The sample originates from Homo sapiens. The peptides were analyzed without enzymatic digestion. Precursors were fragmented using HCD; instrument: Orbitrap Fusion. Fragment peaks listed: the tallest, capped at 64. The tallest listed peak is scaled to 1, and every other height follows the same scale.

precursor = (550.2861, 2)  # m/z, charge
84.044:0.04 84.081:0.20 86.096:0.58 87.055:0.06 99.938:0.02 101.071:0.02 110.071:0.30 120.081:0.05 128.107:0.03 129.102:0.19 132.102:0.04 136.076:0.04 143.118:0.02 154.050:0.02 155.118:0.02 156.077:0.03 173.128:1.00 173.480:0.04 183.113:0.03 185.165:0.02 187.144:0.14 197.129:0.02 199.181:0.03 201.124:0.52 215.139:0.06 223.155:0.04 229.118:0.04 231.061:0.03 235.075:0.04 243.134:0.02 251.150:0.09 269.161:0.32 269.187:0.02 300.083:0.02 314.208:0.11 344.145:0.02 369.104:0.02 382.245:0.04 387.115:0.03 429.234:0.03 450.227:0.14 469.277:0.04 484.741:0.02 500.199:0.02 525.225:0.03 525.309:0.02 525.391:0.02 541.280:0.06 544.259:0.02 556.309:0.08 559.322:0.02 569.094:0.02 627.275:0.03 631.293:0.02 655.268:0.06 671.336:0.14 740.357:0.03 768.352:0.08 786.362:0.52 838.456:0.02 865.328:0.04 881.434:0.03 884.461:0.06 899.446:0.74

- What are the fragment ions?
  86.096 -> L/I immonium; 110.071 -> H immonium; 132.102 -> y1+; 173.128 -> a2+; 183.113 -> b2-H2O+; 201.124 -> b2+; 229.118 -> LD internal; 231.061 -> DD internal; 251.150 -> y2-H2O+; 269.161 -> y2+; 314.208 -> b3+; 344.145 -> LDD internal; 382.245 -> y3+; 429.234 -> b4+; 450.227 -> y8++; 469.277 -> y4+; 484.741 -> b9++; 541.280 -> prec-H2O++; 544.259 -> b5+; 556.309 -> y5+; 631.293 -> b6+; 671.336 -> y6+; 768.352 -> y7-H2O+; 786.362 -> y7+; 881.434 -> y8-H2O+; 899.446 -> y8+

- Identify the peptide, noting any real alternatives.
  SLLDDSSLHL, probability 0.99

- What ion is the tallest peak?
  That's a2+ at m/z 173.128, in other words the first 2 residues (SL), charge 1+, minus CO.

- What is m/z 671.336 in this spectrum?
  m/z 671.336 corresponds to y6+, i.e. the last 6 residues (DSSLHL), charge 1+.

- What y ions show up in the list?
  y1, y2, y3, y4, y5, y6, y7 and y8.

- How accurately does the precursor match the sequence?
  Computed m/z 550.2851, giving +1.8 ppm error.